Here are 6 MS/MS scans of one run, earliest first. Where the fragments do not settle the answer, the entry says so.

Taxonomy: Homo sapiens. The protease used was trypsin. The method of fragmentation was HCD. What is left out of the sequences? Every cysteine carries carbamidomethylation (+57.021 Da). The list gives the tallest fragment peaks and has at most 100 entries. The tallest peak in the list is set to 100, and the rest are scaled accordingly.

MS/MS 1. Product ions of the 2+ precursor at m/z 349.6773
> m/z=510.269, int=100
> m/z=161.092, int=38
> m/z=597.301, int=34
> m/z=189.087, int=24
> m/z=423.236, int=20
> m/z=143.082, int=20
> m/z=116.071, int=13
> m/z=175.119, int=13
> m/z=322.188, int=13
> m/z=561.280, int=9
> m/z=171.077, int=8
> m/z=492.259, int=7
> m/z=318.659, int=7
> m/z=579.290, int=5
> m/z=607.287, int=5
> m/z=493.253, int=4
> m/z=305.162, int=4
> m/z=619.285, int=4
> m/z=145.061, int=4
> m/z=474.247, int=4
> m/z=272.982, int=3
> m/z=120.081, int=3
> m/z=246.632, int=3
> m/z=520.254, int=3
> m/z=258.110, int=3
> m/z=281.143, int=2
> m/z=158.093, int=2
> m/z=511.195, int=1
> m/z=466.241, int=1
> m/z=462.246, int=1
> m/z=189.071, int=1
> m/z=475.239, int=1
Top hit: TSSTFR
Assignment confidence: almost certain, 99%
Bonds covered: 5 of 5
Interpreted peaks: imm F at 120.081, y1-NH3 at 158.093, a2 at 161.092, b2-H2O at 171.077, y1 at 175.119, b2 at 189.087, y4-H2O++ at 246.632, b3-H2O at 258.110, y2-NH3 at 305.162, y2 at 322.188, y3 at 423.236, y4-H2O at 492.259, y4 at 510.269, y5-H2O at 579.290, y5 at 597.301

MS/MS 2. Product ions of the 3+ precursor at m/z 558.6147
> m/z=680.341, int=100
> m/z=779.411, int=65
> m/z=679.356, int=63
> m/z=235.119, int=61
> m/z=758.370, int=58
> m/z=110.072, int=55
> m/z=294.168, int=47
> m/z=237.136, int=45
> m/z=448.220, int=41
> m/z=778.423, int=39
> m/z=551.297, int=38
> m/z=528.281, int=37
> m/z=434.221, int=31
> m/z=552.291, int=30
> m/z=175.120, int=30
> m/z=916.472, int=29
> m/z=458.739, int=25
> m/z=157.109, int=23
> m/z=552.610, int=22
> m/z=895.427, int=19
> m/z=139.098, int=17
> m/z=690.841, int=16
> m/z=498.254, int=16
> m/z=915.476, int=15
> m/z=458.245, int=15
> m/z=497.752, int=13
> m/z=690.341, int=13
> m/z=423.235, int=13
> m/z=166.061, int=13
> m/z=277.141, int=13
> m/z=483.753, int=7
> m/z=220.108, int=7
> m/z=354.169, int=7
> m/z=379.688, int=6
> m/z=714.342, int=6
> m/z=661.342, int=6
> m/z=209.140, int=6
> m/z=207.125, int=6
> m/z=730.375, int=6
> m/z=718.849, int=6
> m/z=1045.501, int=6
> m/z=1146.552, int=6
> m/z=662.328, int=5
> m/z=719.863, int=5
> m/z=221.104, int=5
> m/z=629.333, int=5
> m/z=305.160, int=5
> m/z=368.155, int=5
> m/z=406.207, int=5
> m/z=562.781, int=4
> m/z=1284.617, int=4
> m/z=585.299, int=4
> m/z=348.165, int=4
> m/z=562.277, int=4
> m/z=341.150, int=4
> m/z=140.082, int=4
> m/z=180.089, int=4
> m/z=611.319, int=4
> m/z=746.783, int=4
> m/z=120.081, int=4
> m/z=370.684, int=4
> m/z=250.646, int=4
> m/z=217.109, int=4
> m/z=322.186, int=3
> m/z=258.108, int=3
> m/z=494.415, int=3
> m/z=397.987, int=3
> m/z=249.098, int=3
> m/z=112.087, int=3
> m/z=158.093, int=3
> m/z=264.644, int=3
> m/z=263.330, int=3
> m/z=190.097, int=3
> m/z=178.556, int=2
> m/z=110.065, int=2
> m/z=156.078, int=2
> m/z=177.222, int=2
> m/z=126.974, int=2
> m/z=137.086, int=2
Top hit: RHPHTEHVQ[+0.9840]QTFR
Assignment confidence: almost certain, 98%
Bonds covered: 10 of 12
Interpreted peaks: imm H at 110.072, imm R-NH3 at 112.087, imm F at 120.081, y1-H2O at 157.109, y1-NH3 at 158.093, y1 at 175.120, int HP-CO at 207.125, int HV-CO at 209.140, int HP at 235.119, int HV at 237.136, int Q[+0.9840]Q at 258.108, b4++ at 264.644, b2-NH3 at 277.141, b2 at 294.168, y2-NH3 at 305.160, y2 at 322.186, int HTE at 368.155, b6-H2O++ at 370.684, b6++ at 379.688, y3-NH3 at 406.207, y3 at 423.235, b7++ at 448.220, y7++ at 458.739, b8++ at 497.752, b8++ M+1 at 498.254, b4 at 528.281, y4 at 551.297, parent-H2O+++ at 552.610, b9++ at 562.277, b9++ M+1 at 562.781, b5-H2O at 611.319, b5 at 629.333, y5-H2O at 662.328, y5 at 680.341, y11++ at 690.841, a6 at 730.375, b6 at 758.370, y6 at 779.411, b7 at 895.427, y7 at 916.472, y8 at 1045.501, y9 at 1146.552

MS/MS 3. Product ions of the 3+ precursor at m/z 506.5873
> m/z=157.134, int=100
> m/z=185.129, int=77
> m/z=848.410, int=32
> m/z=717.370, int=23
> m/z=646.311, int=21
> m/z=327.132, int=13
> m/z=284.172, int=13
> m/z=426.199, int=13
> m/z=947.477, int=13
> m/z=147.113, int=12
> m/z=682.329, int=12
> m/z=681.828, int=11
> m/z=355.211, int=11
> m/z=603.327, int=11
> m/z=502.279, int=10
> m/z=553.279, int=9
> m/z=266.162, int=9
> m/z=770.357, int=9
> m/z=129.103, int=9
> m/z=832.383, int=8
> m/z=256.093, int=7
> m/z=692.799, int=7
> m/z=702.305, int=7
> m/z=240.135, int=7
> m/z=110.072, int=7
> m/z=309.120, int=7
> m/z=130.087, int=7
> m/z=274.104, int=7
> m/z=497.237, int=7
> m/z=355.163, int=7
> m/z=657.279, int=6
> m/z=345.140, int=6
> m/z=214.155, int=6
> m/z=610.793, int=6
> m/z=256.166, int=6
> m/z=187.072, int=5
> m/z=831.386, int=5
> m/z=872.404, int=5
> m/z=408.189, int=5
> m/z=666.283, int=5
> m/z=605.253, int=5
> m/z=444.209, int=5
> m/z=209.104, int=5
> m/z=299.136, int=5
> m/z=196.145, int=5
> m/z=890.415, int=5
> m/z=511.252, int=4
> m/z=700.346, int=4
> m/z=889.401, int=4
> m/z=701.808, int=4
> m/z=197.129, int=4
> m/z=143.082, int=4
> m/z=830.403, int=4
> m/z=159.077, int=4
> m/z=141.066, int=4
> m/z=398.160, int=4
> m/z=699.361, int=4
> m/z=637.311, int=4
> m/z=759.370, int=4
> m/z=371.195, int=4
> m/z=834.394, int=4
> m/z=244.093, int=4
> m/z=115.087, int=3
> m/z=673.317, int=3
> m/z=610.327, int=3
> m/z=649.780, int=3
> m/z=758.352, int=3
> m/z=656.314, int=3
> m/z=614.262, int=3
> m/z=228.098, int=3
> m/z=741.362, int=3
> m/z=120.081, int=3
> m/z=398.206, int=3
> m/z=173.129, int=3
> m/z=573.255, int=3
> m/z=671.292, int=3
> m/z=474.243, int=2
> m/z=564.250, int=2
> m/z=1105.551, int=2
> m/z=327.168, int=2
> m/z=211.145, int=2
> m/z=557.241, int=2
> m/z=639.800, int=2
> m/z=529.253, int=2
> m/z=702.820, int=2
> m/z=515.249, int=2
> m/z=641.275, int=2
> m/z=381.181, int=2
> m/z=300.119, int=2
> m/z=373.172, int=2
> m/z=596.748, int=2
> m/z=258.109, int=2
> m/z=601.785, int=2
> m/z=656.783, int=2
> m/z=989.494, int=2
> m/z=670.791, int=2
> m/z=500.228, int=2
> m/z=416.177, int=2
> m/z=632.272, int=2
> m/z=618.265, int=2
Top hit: [+42.0106]-LAADGTVMNTFAHK
Assignment confidence: almost certain, 99%
Bonds covered: 12 of 13
Interpreted peaks: imm H at 110.072, imm F at 120.081, y1-H2O at 129.103, y1-NH3 at 130.087, y1 at 147.113, int ADG at 244.093, int DGT-H2O at 256.093, int AAD at 258.109, y2-H2O at 266.162, int DGT at 274.104, y2 at 284.172, int ADGT at 345.140, y3 at 355.211, int DGTV at 373.172, y8++ at 474.243, y4 at 502.279, y10++ at 553.279, y11-H2O++ at 601.785, y5 at 603.327, y11++ at 610.793, y12-H2O++ at 637.311, y12++ at 646.311, y13-NH3++ at 673.317, y13++ at 681.828, y13++ M+1 at 682.329, y6-H2O at 699.361, y6-NH3 at 700.346, y6 at 717.370, y7-H2O at 830.403, y7-NH3 at 831.386, y7 at 848.410, y8 at 947.477, y10 at 1105.551

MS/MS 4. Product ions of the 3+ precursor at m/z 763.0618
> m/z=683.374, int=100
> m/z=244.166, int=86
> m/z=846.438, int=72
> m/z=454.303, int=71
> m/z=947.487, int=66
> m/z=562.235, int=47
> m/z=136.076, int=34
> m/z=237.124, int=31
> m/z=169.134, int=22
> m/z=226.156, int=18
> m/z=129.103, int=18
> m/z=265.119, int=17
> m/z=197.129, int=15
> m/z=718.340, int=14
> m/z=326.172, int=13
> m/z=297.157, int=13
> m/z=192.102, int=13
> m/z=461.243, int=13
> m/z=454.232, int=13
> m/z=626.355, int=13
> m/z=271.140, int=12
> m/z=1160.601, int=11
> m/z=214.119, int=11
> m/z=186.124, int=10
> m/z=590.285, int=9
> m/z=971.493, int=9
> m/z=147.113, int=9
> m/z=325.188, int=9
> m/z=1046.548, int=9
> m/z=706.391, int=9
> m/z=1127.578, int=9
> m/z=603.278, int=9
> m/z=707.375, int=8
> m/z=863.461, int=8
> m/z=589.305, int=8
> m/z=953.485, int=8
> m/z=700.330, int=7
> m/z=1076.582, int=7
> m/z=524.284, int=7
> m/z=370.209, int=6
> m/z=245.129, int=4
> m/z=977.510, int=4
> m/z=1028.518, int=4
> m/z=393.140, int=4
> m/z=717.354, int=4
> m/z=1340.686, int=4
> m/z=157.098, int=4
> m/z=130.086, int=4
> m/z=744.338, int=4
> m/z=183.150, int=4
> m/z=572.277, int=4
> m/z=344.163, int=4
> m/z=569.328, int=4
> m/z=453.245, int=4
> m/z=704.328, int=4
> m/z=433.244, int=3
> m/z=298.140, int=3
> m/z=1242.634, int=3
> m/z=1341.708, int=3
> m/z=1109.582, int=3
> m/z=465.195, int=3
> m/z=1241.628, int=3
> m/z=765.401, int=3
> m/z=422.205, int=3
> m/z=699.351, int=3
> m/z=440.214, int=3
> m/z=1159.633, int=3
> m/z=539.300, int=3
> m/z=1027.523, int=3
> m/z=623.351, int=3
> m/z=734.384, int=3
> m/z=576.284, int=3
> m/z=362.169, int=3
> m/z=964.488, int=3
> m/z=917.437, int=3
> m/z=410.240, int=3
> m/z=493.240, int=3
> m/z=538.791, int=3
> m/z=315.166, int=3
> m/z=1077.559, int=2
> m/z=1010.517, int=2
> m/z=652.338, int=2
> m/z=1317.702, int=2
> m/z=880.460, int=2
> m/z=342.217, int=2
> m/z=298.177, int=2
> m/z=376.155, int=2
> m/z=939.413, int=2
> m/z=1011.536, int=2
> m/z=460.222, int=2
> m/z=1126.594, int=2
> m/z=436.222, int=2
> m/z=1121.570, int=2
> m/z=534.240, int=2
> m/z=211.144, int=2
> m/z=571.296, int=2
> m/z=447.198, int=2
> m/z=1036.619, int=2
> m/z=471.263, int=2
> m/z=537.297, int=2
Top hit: YTPVQQ[+0.9840]GPVGVNVTYGGDPIPK
Assignment confidence: about even, 55%
Alternatives: YTPVQ[+0.9840]QGPVGVNVTYGGDPIPK - about even, 45%
These differ only in where the modification sits.
Interpreted peaks for the first candidate: y1-H2O at 129.103, y1-NH3 at 130.086, imm Y at 136.076, y1 at 147.113, int VG at 157.098, int PV-CO at 169.134, int PI-CO at 183.150, int VN-CO at 186.124, int PV at 197.129, int PI at 211.144, int VN at 214.119, y2-H2O at 226.156, a2 at 237.124, y2 at 244.166, b2 at 265.119, int GVN at 271.140, int NVT-H2O at 297.157, int TPV at 298.177, int NVT at 315.166, int PVQ at 325.188, int DPI at 326.172, b3-H2O at 344.163, b3 at 362.169, int VGVN at 370.209, int YGGD at 393.140, a4 at 433.244, int PVQQ[+0.9840] at 454.232, y4 at 454.303, b4 at 461.243, y5 at 569.328, b5-H2O at 571.296, b5-NH3 at 572.277, b5 at 589.305, y6 at 626.355, y7 at 683.374, b6-H2O at 700.330, b6 at 718.340, y8 at 846.438, y9 at 947.487, b9-H2O at 953.485, b9 at 971.493, b10 at 1028.518, y10 at 1046.548, b11-H2O at 1109.582, b11 at 1127.578, y11 at 1160.601, b12 at 1241.628, y12-NH3 at 1242.634, b13 at 1340.686

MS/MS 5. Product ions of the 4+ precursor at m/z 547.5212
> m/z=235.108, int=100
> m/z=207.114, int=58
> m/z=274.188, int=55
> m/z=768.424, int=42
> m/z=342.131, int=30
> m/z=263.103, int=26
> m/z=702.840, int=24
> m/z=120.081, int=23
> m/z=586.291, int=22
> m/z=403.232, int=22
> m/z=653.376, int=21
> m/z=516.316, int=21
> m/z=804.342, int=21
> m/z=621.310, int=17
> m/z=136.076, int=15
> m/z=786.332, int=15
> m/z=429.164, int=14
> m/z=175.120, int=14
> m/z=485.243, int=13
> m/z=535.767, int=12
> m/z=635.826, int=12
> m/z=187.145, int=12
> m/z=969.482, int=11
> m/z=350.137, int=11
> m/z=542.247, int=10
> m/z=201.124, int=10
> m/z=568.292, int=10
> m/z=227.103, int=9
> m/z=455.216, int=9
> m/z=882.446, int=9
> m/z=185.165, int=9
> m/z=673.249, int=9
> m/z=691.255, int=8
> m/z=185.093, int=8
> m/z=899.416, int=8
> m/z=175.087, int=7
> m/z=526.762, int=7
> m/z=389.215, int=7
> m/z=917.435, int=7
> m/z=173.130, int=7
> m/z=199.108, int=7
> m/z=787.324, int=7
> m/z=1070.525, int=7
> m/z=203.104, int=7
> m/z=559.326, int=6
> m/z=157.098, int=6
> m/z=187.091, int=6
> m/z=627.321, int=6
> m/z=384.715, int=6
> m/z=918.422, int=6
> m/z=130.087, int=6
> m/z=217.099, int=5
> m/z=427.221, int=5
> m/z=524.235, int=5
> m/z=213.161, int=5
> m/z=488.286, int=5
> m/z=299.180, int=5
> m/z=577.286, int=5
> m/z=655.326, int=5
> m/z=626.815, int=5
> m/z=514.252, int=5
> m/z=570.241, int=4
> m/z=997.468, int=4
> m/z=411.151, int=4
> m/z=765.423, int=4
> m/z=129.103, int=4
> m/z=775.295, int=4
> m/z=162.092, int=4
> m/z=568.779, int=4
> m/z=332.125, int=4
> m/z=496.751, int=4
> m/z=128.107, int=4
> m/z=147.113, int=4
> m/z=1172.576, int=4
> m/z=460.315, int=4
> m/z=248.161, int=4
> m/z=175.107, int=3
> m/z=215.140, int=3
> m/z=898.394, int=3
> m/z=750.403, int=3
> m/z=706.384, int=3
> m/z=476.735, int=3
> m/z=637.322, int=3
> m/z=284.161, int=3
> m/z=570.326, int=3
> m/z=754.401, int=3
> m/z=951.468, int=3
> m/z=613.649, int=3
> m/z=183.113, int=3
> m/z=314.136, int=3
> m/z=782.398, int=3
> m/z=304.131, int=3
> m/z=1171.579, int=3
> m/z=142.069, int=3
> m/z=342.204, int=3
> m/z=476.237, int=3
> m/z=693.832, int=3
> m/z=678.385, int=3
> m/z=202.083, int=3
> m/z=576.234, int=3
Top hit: DFSPEDIIVTTSN[+0.9840]NHIEVR
Assignment confidence: more likely than not, 70%
Alternatives: DFSPEDIIVTTSNN[+0.9840]HIEVR - less likely, 30%
These differ only in where the modification sits.
Interpreted peaks for the first candidate: imm F at 120.081, int SP-CO at 157.098, int VT-CO at 173.130, int TT-CO at 175.107, y1 at 175.120, int VT-H2O at 183.113, int SP at 185.093, int IV-CO at 185.165, int PE-CO at 199.108, int VT at 201.124, int TT at 203.104, int IV at 213.161, int PE at 227.103, a2 at 235.108, b2 at 263.103, y2 at 274.188, int SPE at 314.136, b3-H2O at 332.125, int PED at 342.131, int DII at 342.204, b3 at 350.137, y3 at 403.232, int SPED at 429.164, int PEDI at 455.216, y8-H2O++ at 476.237, y8-NH3++ at 476.735, y8++ at 485.243, y4 at 516.316, y9-H2O++ at 526.762, y9++ at 535.767, b5 at 576.234, y10-H2O++ at 577.286, y10++ at 586.291, y11-H2O++ at 626.815, y11-H2O++ M+1 at 627.321, y11++ at 635.826, y5 at 653.376, b6-H2O at 673.249, b6 at 691.255, b7-H2O at 786.332, b7 at 804.342, y7 at 882.446, b8-H2O at 899.416, b8 at 917.435, y8-H2O at 951.468, y8 at 969.482, y9 at 1070.525, y10 at 1171.579, y10 M+1 at 1172.576

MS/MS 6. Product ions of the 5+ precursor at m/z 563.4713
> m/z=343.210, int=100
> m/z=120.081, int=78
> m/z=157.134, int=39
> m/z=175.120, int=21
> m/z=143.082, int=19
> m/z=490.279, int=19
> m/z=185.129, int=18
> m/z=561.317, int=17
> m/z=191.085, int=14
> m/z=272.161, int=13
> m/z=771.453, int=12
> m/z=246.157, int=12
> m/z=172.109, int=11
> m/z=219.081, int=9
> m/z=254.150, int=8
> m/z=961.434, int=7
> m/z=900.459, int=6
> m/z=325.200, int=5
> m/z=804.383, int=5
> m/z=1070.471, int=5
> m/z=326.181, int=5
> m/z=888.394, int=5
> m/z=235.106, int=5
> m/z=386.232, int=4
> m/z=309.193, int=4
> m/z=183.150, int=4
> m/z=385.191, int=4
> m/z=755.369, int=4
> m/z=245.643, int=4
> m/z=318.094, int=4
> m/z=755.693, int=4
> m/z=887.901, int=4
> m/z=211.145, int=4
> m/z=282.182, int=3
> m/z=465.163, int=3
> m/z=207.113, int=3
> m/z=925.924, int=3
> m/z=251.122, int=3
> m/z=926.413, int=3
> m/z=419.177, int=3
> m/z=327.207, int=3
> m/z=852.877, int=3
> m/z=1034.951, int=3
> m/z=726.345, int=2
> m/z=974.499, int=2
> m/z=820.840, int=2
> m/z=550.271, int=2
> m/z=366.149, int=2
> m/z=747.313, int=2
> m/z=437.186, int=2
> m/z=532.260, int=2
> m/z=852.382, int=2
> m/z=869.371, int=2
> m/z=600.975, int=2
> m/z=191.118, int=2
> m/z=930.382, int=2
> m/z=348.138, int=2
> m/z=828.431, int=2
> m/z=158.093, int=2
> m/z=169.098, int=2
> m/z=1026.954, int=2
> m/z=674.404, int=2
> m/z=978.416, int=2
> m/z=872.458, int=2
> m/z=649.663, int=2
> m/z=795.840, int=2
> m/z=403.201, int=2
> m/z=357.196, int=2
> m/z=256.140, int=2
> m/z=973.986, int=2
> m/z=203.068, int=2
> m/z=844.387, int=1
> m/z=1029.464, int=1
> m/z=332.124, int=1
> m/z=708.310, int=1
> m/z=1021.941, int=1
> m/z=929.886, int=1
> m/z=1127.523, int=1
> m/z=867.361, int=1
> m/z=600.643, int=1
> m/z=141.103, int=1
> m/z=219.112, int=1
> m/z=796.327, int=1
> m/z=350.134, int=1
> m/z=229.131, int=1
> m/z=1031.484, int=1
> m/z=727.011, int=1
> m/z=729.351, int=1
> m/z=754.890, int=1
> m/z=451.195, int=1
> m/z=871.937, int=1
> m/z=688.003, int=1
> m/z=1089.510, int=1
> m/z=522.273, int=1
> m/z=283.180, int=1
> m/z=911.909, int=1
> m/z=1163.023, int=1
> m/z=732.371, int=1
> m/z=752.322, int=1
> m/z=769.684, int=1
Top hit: ALSMFSDDFGSFMRPHSEPLAFPAR
Assignment confidence: almost certain, 99%
Bonds covered: 18 of 24
Interpreted peaks: imm F at 120.081, int PA-CO at 141.103, a2 at 157.134, y1-NH3 at 158.093, int PA at 169.098, y3++ at 172.109, y1 at 175.120, int PL-CO at 183.150, b2 at 185.129, int SM-CO at 191.085, int AF-CO at 191.118, int SD at 203.068, int FS-CO at 207.113, int PL at 211.145, int SM at 219.081, int AF at 219.112, y2-NH3 at 229.131, int FS at 235.106, y4++ at 245.643, y2 at 246.157, b3-H2O at 254.150, b3 at 272.161, int PLA at 282.182, int SDD at 318.094, y3-H2O at 325.200, y3-NH3 at 326.181, int FSD-H2O at 332.124, y3 at 343.210, int SMF-H2O at 348.138, int FSD at 350.134, int SMF at 366.149, b4-H2O at 385.191, y7++ at 386.232, b4 at 403.201, int PHSE at 451.195, int FSDD at 465.163, y4 at 490.279, a5 at 522.273, b5-H2O at 532.260, b5 at 550.271, y5 at 561.317, y16+++ at 600.643, y16+++ M+1 at 600.975, y17+++ at 649.663, y6 at 674.404, y18+++ at 688.003, y19+++ at 726.345, b7 at 752.322, y13++ at 754.890, y20+++ at 755.369, y7 at 771.453, y21+++ at 804.383, y14++ at 828.431, b8 at 867.361, y15++ at 871.937, y16++ at 900.459, y17++ at 973.986, b18++ at 1021.941, b19++ at 1070.471